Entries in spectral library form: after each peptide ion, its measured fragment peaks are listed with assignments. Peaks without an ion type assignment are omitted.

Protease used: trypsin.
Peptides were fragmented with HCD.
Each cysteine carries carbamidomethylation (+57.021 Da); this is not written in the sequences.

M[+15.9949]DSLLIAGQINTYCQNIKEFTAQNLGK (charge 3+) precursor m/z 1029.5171
(101.0714, 4.4) (imm(Q))
(120.0811, 16.9) (imm(F))
(129.1024, 16.9) (y1-H2O)
(130.0864, 6.9) (y1-NH3)
(136.0758, 13.6) (imm(Y))
(147.1130, 5.7) (y1)
(173.1283, 6.6) (int SL-CO)
(186.0875, 13.9) (int GQ)
(199.0714, 14.3) (b2-CH4SO)
(201.1233, 31.4) (int SL)
(204.1342, 18.2) (y2)
(227.1753, 14.7) (int LL)
(228.1339, 4.0) (int IN)
(257.1243, 19.5) (int AGQ)
(263.0697, 100.0) (b2)
(296.1970, 5.6) (int SLL-H2O)
(298.1394, 6.1) (int DSL-H2O)
(314.2075, 18.2) (int SLL)
(316.1496, 5.2) (int DSL)
(317.2180, 13.8) (y3)
(332.0912, 39.1) (b3-H2O)
(350.1020, 57.2) (b3)
(370.2092, 15.0) (int IAGQ)
(414.2347, 5.0) (y4-NH3)
(427.2932, 4.1) (int SLLI)
(429.2339, 17.0) (int DSLL)
(431.2611, 27.7) (y4)
(435.1915, 8.1) (a4)
(445.1761, 66.8) (b4-H2O)
(463.1866, 44.9) (b4)
(512.2717, 15.3) (b5-CH4SO)
(542.2938, 5.6) (y5-NH3)
(548.2735, 24.5) (a5)
(558.2596, 22.8) (b5-H2O)
(559.3201, 16.9) (y5)
(576.2702, 43.1) (b5)
(625.3542, 7.1) (b6-CH4SO)
(630.3567, 17.9) (y6)
(731.4045, 28.0) (y7)
(760.3950, 4.8) (b7)
(861.4499, 4.5) (y8-NH3)
(878.4703, 19.3) (y8)
(907.4435, 6.3) (y15++)
(1006.4764, 5.1) (y17-NH3++)
(1007.5046, 15.6) (y9)
(1014.9930, 6.9) (y17++)
(1015.4952, 15.6) (y17++ M+1)
(1071.5338, 7.8) (y18++)
(1135.6128, 31.4) (y10)
(1164.0739, 34.4) (y20++)
(1191.0867, 6.1) (y21-NH3++)
(1199.6041, 25.5) (y21++)
(1248.6901, 6.5) (y11)
(1312.6700, 6.9) (y23++)
(1313.1731, 13.0) (y23++ M+1)
(1362.7382, 5.6) (y12)
(1650.8176, 17.5) (y14)
ID confidence: 0.99

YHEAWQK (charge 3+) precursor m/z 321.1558
(101.0715, 1.7) (imm(Q))
(102.0556, 8.0) (imm(E))
(110.0719, 36.6) (imm(H))
(129.1027, 67.5) (y1-H2O)
(130.0867, 30.1) (y1-NH3)
(136.0761, 57.5) (imm(Y))
(147.1132, 32.4) (y1)
(159.0921, 100.0) (imm(W))
(222.6157, 1.6) (y3-NH3++)
(249.0990, 4.2) (int HE-H2O)
(257.1616, 25.4) (y2-H2O)
(258.1451, 51.4) (y2-NH3)
(267.1102, 12.9) (int HE)
(273.1352, 14.2) (a2)
(275.1715, 9.0) (y2)
(301.1302, 78.9) (b2)
(315.1460, 4.9) (int WQ)
(338.1465, 7.0) (int HEA)
(412.1617, 7.0) (b3-H2O)
(430.1732, 51.0) (b3)
(461.2517, 2.5) (y3)
(483.2006, 1.7) (b4-H2O)
(501.2097, 9.0) (b4)
ID confidence: 0.90

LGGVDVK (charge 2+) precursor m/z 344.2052
(129.1026, 100.0) (y1-H2O)
(130.0867, 29.0) (y1-NH3)
(143.1183, 15.0) (a2)
(147.1131, 54.0) (y1)
(171.1131, 10.4) (b2)
(200.1395, 4.8) (a3)
(228.1348, 18.6) (b3)
(228.1706, 4.6) (y2-H2O)
(246.1816, 64.8) (y2)
(361.2089, 11.6) (y3)
(424.2206, 4.0) (b5-H2O)
(442.2300, 4.0) (b5)
(460.2786, 17.6) (y4)
ID confidence: 0.98